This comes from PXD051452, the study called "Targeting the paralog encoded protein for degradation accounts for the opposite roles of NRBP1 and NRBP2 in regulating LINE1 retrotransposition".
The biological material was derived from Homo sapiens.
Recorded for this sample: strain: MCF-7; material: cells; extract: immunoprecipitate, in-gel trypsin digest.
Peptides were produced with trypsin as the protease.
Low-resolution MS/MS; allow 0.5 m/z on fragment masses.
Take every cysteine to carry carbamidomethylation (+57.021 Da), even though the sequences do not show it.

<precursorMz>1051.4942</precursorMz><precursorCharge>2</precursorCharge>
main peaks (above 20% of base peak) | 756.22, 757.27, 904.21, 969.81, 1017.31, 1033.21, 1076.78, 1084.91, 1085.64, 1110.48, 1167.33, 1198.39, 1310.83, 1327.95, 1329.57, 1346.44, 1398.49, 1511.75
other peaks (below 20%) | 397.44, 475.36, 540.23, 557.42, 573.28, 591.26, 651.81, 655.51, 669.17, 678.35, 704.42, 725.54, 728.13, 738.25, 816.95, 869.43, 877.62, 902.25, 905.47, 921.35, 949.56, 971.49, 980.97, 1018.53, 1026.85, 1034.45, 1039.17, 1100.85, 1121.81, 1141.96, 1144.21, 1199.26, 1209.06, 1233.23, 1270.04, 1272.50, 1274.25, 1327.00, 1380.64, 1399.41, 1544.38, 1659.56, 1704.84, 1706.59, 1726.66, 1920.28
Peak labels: y6 756.22, y11 1327.95, y12 1398.49, b10 1017.31, y10 1198.39, b13 1346.44, y13 1511.75, b9 904.21, b7 704.42, y4 540.23, y10 isotope 1199.26, b6-H2O 573.28, y7 869.43, y17-H2O++ 971.49, y12 isotope 1399.41, y12-H2O 1380.64, y6-H2O 738.25, b6 591.26, b12 1233.23, y5 669.17
Shortlist:
1) AAFDDAIAELDTLSEE(+14.02)SYK (prob. 75%)
2) AAFDDAIAELDTLSE(+14.02)ESYK (prob. 15%)
3) other (prob. 10%)
Localization is not certain.
Protein match: 14-3-3 protein epsilon (YWHAE, P62258) | Location: 197-215 | Species: Homo sapiens | Neutral mass: 2100.974 Da